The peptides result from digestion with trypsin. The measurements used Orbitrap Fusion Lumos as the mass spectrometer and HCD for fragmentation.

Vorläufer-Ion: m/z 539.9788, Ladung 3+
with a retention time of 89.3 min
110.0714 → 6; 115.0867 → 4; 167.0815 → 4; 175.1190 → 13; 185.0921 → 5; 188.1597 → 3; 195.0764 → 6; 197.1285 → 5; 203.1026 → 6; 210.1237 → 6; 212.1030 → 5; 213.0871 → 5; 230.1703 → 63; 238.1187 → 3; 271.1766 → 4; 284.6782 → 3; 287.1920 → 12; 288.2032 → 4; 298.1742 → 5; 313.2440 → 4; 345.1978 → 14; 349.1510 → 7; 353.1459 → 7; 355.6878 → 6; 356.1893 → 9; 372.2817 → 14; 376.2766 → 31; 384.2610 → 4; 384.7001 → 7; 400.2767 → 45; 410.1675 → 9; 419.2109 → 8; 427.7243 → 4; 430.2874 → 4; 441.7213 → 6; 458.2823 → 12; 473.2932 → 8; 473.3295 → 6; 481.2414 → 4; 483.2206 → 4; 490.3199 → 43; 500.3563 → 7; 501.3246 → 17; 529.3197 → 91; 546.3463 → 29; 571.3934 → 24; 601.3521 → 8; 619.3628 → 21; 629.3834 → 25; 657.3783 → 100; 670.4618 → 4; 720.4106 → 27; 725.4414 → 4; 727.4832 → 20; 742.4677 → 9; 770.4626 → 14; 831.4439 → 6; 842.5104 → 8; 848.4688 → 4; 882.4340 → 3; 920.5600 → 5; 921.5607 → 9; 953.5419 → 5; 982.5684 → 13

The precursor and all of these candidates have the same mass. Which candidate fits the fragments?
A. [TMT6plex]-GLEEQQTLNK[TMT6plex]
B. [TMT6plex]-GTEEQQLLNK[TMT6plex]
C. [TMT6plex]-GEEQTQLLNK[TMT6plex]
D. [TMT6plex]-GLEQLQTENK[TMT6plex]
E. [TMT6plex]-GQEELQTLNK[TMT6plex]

Choice D ([TMT6plex]-GLEQLQTENK[TMT6plex]). Count of matched b and y ions: 5 for A, 3 for B, 4 for C, 10 for D and 4 for E.

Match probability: 0.99
Fragment annotation:
tag ion 230.1703
b1 287.1920
a2 372.2817
y1 376.2766
b2 400.2767
y2-NH3 473.2932
y2 490.3199
a3 501.3246
b3 529.3197
y3-H2O 601.3521
y3 619.3628
a4 629.3834
b4 657.3783
y4 720.4106
a5 742.4677
b5 770.4626
y5-NH3 831.4439
y5 848.4688